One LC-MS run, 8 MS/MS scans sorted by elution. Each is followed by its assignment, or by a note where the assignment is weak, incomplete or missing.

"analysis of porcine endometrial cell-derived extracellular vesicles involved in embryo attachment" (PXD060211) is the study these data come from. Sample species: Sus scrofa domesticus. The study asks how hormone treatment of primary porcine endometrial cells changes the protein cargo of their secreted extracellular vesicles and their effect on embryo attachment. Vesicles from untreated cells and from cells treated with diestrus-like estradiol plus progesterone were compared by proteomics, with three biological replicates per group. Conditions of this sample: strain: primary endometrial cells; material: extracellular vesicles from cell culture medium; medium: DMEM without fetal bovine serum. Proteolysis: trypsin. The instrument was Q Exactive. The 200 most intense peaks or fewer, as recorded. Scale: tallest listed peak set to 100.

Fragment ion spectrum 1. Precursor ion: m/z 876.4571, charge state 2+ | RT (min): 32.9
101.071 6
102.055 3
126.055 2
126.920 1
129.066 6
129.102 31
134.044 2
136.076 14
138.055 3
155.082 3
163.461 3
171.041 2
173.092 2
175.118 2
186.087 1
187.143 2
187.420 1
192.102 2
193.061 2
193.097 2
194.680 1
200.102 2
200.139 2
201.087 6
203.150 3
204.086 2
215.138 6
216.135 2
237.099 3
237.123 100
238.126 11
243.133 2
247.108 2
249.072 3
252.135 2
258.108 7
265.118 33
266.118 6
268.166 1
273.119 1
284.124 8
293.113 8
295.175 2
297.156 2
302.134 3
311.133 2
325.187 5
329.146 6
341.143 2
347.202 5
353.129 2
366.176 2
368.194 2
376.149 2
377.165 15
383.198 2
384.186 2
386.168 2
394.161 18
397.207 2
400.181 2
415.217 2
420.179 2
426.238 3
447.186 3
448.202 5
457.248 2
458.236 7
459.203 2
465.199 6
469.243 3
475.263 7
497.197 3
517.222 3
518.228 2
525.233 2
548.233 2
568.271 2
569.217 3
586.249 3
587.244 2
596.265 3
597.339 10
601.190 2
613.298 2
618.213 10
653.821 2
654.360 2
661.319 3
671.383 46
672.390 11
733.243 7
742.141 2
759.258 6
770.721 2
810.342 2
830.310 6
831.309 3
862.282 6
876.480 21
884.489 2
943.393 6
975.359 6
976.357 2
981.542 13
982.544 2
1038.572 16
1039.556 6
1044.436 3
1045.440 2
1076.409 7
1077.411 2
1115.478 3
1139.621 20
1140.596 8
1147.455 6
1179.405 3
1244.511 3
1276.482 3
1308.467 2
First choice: GAEAANVTGPGGVPVKGS[+27.9949]R
P(correct): 0.45
Other contenders: GAEAANVTGPGGVPVK[+27.9949]GSR - 0.40
Same sequence; the site is what is uncertain.
Explained peaks, assuming the first: 101.071 is a2; 102.055 is imm. E; 129.066 is b2; 175.118 is y1; 258.108 is b3; 273.119 is y2-NH3; 311.133 is b4-H2O; 329.146 is b4; 386.168 is EAAN internal; 400.181 is b5; 457.248 is y4-H2O; 458.236 is y4-NH3; 475.263 is y4; 497.197 is b6-NH3; 596.265 is b7-NH3; 613.298 is b7; 654.360 is y6-NH3; 671.383 is y6; 672.390 is y6+i; 884.489 is y9; 981.542 is y10; 982.544 is y10+i; 1038.572 is y11; 1139.621 is y12

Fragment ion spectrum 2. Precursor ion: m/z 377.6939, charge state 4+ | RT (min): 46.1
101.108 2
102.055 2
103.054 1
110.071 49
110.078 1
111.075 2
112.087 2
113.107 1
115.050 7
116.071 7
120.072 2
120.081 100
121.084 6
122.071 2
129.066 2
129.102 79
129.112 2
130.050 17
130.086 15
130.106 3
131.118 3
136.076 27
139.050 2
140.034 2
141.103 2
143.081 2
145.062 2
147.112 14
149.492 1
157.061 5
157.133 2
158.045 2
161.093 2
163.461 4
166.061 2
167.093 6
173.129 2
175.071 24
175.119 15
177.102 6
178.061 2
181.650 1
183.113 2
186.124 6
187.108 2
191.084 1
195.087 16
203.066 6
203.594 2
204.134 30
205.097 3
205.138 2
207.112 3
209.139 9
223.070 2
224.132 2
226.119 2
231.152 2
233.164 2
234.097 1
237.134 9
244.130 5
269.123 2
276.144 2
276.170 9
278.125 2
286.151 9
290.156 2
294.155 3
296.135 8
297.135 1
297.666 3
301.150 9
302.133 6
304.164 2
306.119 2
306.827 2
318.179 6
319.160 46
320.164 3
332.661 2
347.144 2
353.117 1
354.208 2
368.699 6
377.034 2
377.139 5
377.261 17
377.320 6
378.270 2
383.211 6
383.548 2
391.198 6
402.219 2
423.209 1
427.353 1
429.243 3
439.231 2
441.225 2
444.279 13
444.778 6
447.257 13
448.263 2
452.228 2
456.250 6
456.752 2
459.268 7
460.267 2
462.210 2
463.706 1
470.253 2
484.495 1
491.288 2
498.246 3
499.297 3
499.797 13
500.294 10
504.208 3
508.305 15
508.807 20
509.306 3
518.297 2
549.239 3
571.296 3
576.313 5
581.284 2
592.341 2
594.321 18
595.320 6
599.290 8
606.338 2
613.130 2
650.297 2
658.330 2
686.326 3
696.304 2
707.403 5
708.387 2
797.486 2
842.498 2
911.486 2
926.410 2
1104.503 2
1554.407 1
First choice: DSTGHVGFIFKN[+0.9840]GK
P(correct): 0.99
Other contenders: n/a
Explained peaks: 101.108 is imm. K; 110.071 is imm. H; 111.075 is imm. H+i; 120.081 is imm. F; 121.084 is imm. F+i; 129.102 is y1-H2O; 130.086 is y1-NH3; 147.112 is y1; 167.093 is GH-CO internal; 175.071 is a2; 177.102 is GF-CO internal; 186.124 is y2-H2O; 187.108 is y2-NH3; 195.087 is GH internal; 203.066 is b2; 204.134 is y2; 205.097 is GF internal; 205.138 is y2+i; 209.139 is HV-CO internal; 224.132 is y4^2; 237.134 is HV internal; 244.130 is KN[+0.9840] internal; 276.170 is FK internal; 278.125 is TGH-H2O internal; 294.155 is GHV internal; 296.135 is TGH internal; 297.135 is TGH internal+i; 297.666 is y5^2; 301.150 is y3-H2O; 302.133 is y3-NH3; 304.164 is VGF internal; 318.179 is GFI internal; 319.160 is y3; 320.164 is y3+i; 354.208 is y6^2; 383.211 is y10^3; 383.548 is y10^3+i; 391.198 is FKN[+0.9840] internal; 402.219 is y11^3; 429.243 is y4-H2O; 441.225 is HVGF internal; 447.257 is y4; 448.263 is y4+i; 456.250 is y8^2; 456.752 is y8^2+i; 594.321 is y5; 595.320 is y5+i; 707.403 is y6; 911.486 is y8

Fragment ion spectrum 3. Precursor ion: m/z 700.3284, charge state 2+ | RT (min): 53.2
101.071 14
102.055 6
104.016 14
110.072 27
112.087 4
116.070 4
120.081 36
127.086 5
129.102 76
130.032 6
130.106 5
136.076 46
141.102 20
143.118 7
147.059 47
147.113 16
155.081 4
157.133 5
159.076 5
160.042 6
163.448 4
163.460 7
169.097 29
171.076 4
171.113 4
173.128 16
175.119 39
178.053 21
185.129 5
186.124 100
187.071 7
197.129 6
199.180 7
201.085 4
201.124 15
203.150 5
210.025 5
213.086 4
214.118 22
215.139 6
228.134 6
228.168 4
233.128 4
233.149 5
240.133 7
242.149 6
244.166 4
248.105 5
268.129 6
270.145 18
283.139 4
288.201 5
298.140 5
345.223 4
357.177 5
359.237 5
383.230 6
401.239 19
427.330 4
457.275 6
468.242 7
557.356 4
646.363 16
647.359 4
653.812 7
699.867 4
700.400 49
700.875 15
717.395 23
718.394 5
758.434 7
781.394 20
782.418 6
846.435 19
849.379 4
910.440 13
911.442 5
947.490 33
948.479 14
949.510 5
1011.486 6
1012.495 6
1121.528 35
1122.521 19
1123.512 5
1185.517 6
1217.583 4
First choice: NVC[+71.0371]TEAGM[+15.9949]FAIR picked at isotope +1
P(correct): 0.70
Other contenders: none of these - 0.30
Explained peaks: 102.055 is imm. E; 112.087 is imm. R-NH3; 120.081 is imm. F; 175.119 is y1; 186.124 is a2; 214.118 is b2; 288.201 is y2; 359.237 is y3; 646.363 is y6-CH4SO; 717.395 is y7-CH4SO; 718.394 is y7-CH4SO+i; 781.394 is y7; 846.435 is y8-CH4SO; 910.440 is y8; 911.442 is y8+i; 947.490 is y9-CH4SO; 1011.486 is y9; 1012.495 is y9+i; 1121.528 is y10-CH4SO; 1185.517 is y10

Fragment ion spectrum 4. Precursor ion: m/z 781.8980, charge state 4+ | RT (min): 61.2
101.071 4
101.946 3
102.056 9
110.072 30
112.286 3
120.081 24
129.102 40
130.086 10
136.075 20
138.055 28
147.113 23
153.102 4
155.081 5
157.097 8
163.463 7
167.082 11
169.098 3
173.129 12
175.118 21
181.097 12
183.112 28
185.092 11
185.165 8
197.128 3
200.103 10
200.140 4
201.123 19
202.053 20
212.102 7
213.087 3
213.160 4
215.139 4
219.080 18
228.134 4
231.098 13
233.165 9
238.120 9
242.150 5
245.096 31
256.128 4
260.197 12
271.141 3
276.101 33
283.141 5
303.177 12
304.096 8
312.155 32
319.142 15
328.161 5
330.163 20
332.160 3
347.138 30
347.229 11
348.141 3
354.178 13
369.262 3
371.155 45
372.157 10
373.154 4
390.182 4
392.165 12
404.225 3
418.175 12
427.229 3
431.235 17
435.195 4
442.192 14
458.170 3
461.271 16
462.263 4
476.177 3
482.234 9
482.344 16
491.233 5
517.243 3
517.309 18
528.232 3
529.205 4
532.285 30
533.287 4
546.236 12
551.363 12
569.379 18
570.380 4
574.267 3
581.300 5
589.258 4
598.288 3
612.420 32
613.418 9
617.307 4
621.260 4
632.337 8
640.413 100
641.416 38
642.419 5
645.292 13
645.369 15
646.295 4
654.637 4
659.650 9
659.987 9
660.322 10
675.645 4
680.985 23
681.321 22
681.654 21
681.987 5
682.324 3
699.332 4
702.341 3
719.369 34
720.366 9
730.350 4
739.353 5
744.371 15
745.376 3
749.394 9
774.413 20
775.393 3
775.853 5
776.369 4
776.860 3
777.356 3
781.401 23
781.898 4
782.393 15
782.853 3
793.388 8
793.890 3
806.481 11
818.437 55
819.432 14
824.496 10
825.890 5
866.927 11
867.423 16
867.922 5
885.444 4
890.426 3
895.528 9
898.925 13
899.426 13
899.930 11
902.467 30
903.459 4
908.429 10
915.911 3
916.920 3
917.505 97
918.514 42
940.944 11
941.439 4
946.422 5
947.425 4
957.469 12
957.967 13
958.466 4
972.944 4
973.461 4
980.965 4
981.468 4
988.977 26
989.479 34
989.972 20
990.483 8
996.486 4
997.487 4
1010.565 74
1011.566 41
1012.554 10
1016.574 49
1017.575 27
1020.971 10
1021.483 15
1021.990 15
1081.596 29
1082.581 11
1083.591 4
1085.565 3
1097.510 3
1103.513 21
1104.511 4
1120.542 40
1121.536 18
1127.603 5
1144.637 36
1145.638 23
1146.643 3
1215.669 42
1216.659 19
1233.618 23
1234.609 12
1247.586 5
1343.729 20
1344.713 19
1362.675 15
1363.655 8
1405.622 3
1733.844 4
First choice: RVIISAPSADAPMFVMGMNHEKYDNSLK picked at isotope +3
P(correct): 0.90
Other contenders: n/a
Explained peaks: 102.056 is imm. E; 110.072 is imm. H; 120.081 is b2-NH3^2; 129.102 is y1-H2O; 130.086 is y1-NH3; 136.075 is imm. Y; 147.113 is y1; 233.165 is b4-NH3^2; 238.120 is SAP-H2O internal; 256.128 is SAP internal; 260.197 is y2; 347.229 is y3; 369.262 is b3; 371.155 is PSAD internal; 372.157 is PSAD internal+i; 442.192 is PSADA internal; 461.271 is y4; 482.344 is b4; 551.363 is b5-H2O; 569.379 is b5; 570.380 is b5+i; 612.420 is a6; 613.418 is a6+i; 640.413 is b6; 641.416 is b6+i; 642.419 is b6+2i; 680.985 is y17^3; 681.321 is y17^3+i; 681.654 is y17^3+2i; 681.987 is y17^3+3i; 739.353 is y6; 806.481 is b8-H2O; 824.496 is b8; 895.528 is b9; 996.486 is y8; 997.487 is y8+i; 1010.565 is b10; 1011.566 is b10+i; 1020.971 is y17^2; 1081.596 is b11; 1247.586 is y10

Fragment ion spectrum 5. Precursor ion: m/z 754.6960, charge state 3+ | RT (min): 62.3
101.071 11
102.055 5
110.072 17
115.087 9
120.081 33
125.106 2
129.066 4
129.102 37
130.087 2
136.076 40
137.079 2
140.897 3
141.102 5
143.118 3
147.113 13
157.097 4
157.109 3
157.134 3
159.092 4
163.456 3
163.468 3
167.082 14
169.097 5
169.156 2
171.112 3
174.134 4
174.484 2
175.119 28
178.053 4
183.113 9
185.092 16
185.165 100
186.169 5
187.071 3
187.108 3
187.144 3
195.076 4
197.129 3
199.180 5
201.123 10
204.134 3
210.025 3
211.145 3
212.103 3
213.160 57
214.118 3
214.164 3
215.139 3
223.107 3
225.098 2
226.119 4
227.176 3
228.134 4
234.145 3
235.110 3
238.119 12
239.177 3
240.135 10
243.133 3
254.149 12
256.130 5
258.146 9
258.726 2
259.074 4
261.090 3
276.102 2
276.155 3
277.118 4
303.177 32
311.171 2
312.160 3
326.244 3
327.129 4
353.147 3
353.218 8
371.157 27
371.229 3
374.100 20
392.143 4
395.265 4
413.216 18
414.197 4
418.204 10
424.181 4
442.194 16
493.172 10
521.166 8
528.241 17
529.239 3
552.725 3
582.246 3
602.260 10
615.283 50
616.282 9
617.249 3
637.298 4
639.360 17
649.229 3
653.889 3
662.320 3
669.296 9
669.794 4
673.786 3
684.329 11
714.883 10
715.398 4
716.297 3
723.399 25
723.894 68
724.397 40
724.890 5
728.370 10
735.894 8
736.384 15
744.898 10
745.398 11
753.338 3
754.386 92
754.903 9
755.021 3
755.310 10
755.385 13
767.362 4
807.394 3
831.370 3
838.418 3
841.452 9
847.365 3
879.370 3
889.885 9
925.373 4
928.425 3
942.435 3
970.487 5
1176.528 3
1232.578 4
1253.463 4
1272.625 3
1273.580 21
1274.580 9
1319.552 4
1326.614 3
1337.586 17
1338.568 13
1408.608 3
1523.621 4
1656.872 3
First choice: VIISAPSADAPMFVM[+15.9949]GMN[+0.9840]HEK
P(correct): 0.50
Other contenders: VIISAPSADAPM[+15.9949]FVMGMN[+0.9840]HEK - 0.40; VIISAPSADAPMFVMGM[+15.9949]N[+0.9840]HEK - 0.10
Same sequence; the site is what is uncertain.
Explained peaks, assuming the first: 102.055 is imm. E; 110.072 is imm. H; 120.081 is imm. F; 129.102 is y1-H2O; 130.087 is y1-NH3; 147.113 is y1; 185.165 is a2; 186.169 is a2+i; 213.160 is b2; 214.164 is b2+i; 238.119 is SAP-H2O internal; 256.130 is SAP internal; 258.146 is y2-H2O; 276.155 is y2; 326.244 is b3; 371.157 is PSAD internal; 395.265 is b4-H2O; 413.216 is y3; 442.194 is PSADA internal; 528.241 is y4; 529.239 is y4+i; 669.296 is y11^2; 669.794 is y11^2+i; 716.297 is y6; 889.885 is y16^2; 1273.580 is y11-CH4SO; 1274.580 is y11-CH4SO+i; 1319.552 is y11-H2O; 1337.586 is y11; 1408.608 is y12; 1523.621 is y13

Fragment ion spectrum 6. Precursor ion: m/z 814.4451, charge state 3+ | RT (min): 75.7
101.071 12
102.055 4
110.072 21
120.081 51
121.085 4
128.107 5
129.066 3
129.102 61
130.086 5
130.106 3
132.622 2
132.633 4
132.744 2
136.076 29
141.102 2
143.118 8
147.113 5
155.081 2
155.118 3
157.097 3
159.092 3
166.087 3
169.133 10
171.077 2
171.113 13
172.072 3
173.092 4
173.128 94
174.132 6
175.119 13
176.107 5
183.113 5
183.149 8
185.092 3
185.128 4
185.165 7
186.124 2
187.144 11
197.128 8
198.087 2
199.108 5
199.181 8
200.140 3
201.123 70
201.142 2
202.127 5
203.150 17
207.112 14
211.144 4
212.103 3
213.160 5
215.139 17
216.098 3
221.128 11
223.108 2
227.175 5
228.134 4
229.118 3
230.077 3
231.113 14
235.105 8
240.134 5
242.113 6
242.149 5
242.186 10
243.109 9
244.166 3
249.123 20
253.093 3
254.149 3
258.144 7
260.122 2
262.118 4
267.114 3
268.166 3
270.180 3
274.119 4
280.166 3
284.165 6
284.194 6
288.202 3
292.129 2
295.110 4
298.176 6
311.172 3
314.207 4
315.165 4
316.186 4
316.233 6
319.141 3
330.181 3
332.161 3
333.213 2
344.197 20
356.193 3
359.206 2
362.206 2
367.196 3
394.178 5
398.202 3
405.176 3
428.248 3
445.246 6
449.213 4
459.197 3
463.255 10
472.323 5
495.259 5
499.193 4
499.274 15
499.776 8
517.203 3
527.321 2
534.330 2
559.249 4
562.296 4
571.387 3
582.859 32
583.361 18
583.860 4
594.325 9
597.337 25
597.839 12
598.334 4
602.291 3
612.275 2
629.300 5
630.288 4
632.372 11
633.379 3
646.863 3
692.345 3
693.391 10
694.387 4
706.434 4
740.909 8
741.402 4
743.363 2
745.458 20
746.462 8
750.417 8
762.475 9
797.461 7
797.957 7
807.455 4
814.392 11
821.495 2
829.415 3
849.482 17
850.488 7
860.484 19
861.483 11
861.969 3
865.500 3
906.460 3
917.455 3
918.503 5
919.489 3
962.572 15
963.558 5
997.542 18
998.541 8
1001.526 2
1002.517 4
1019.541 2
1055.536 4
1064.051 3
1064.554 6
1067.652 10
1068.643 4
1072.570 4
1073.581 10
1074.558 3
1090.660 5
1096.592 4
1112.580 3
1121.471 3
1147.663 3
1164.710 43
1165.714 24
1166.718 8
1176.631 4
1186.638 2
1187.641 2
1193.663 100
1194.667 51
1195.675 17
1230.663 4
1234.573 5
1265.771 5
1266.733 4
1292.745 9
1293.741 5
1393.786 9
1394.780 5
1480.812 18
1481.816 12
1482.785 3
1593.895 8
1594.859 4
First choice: TVIGSFNGALSTVPVHDLGSTVIR picked at isotope +1
P(correct): 0.75
Other contenders: TVIGSFN[+0.9840]GALSTVPVHDLGSTVIR - 0.25
Either deamidation, or the instrument picked a heavier isotope.
Explained peaks, assuming the first: 101.071 is GA-CO internal; 110.072 is imm. H; 120.081 is imm. F; 121.085 is imm. F+i; 129.066 is GA internal; 143.118 is IG-CO internal; 169.133 is VP-CO internal; 171.113 is IG internal; 172.072 is NG internal; 173.128 is a2; 174.132 is a2+i; 175.119 is y1; 183.113 is b2-H2O; 185.128 is AL internal; 185.165 is VI-CO internal; 197.128 is VP internal; 201.123 is b2; 202.127 is b2+i; 207.112 is SF-CO internal; 213.160 is VI internal; 229.118 is DL internal; 235.105 is SF internal; 240.134 is IGS-H2O internal; 242.149 is GAL internal; 243.109 is NGA internal; 253.093 is HD internal; 258.144 is IGS internal; 262.118 is FN internal; 270.180 is VIG internal; 274.119 is GSF-H2O internal; 280.166 is TVP-H2O internal; 288.202 is y2; 292.129 is GSF internal; 298.176 is TVP internal; 314.207 is b3; 319.141 is FNG internal; 356.193 is NGAL internal; 449.213 is PVHD internal; 499.274 is y9^2; 499.776 is y9^2+i; 562.296 is PVHDL internal; 597.337 is y11^2; 597.839 is y11^2+i; 632.372 is y6; 633.379 is y6+i; 646.863 is y12^2; 740.909 is y14^2; 745.458 is y7; 746.462 is y7+i; 829.415 is b9-H2O; 860.484 is y8; 861.483 is y8+i; 918.503 is y18^2; 997.542 is y9; 998.541 is y9+i; 1176.631 is y11-NH3; 1193.663 is y11; 1194.667 is y11+i; 1195.675 is y11+2i; 1393.786 is y13; 1394.780 is y13+i; 1480.812 is y14; 1481.816 is y14+i; 1593.895 is y15

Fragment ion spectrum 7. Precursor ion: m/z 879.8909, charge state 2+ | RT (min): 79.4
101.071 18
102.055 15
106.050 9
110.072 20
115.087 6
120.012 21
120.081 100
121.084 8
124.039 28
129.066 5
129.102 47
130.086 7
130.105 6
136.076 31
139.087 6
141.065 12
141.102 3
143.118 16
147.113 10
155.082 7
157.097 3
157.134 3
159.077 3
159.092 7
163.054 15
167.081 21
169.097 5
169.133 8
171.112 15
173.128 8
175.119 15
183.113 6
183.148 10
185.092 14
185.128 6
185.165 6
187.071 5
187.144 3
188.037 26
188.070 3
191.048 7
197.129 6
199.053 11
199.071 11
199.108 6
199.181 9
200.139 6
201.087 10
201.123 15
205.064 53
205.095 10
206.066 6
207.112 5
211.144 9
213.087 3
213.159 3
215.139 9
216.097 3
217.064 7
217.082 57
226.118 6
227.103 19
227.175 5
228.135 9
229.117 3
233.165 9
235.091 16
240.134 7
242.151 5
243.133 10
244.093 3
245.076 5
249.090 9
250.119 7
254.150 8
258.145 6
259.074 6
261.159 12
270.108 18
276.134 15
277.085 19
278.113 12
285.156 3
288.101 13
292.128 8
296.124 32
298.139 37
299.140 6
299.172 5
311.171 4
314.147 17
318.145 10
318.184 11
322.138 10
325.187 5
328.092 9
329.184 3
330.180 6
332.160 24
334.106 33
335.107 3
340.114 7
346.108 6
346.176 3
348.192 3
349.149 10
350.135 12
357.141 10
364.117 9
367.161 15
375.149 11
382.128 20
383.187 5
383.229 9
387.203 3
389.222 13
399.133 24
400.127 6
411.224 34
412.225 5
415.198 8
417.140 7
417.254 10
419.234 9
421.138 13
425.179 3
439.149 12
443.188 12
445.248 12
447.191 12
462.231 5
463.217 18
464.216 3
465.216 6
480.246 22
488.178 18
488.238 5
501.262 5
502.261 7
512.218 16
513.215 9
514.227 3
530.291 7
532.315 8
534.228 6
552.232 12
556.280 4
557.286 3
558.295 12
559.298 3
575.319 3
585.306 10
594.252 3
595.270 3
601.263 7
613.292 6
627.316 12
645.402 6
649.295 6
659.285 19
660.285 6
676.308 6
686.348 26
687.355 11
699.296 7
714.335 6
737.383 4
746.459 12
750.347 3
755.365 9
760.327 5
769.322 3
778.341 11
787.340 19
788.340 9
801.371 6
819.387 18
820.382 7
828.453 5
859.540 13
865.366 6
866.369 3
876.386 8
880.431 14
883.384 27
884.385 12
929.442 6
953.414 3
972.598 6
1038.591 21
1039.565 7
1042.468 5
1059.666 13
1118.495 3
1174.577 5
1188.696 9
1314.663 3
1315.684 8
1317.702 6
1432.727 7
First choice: C[+71.0371]PESLFQPSFLGM[+15.9949]ES
P(correct): 0.90
Other contenders: n/a
Explained peaks: 101.071 is imm. Q; 102.055 is imm. E; 106.050 is y1; 120.081 is imm. F; 121.084 is imm. F+i; 217.082 is y2-H2O; 235.091 is y2; 364.117 is y3-H2O; 375.149 is y4-CH4SO; 382.128 is y3; 421.138 is y4-H2O; 439.149 is y4; 488.178 is b4; 534.228 is y5-H2O; 552.232 is y5; 601.263 is b5; 699.296 is y6; 819.387 is y8-CH4SO; 865.366 is y8-H2O; 866.369 is y8-H2O+i; 876.386 is b7; 883.384 is y8; 884.385 is y8+i; 1042.468 is b9-H2O

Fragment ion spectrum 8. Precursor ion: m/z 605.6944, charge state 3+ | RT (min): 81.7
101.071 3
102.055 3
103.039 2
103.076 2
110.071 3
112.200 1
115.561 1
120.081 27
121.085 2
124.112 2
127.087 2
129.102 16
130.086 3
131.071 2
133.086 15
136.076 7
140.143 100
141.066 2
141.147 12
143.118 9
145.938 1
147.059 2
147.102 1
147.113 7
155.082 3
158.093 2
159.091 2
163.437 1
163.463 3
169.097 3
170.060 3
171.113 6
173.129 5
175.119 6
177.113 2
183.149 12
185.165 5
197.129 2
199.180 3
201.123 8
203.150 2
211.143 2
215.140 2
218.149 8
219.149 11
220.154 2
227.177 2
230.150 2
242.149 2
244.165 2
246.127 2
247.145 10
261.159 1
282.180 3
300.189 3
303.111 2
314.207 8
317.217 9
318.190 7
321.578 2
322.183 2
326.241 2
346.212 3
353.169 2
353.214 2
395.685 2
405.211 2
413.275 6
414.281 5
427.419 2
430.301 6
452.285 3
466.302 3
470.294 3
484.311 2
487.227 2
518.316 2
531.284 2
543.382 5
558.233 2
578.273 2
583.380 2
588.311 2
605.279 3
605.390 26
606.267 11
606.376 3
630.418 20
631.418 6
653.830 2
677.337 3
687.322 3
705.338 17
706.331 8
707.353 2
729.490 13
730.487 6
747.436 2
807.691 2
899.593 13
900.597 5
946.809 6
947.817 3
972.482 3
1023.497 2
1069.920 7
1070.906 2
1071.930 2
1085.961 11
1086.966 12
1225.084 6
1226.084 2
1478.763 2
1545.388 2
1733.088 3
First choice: VFVC[+71.0371]GAGPIGLVSLLVAK picked at isotope +1
P(correct): 0.90
Other contenders: n/a
Explained peaks: 120.081 is imm. F; 121.085 is imm. F+i; 129.102 is y1-H2O; 130.086 is y1-NH3; 147.113 is y1; 201.123 is y2-NH3; 218.149 is y2; 219.149 is a2; 220.154 is a2+i; 247.145 is b2; 300.189 is y3-NH3; 303.111 is C[+71.0371]GA internal; 314.207 is SLL internal; 317.217 is y3; 326.241 is LLV internal; 346.212 is b3; 413.275 is y4-NH3; 430.301 is y4; 543.382 is y5; 630.418 is y6; 631.418 is y6+i; 687.322 is b7-H2O; 705.338 is b7; 729.490 is y7; 899.593 is y9; 900.597 is y9+i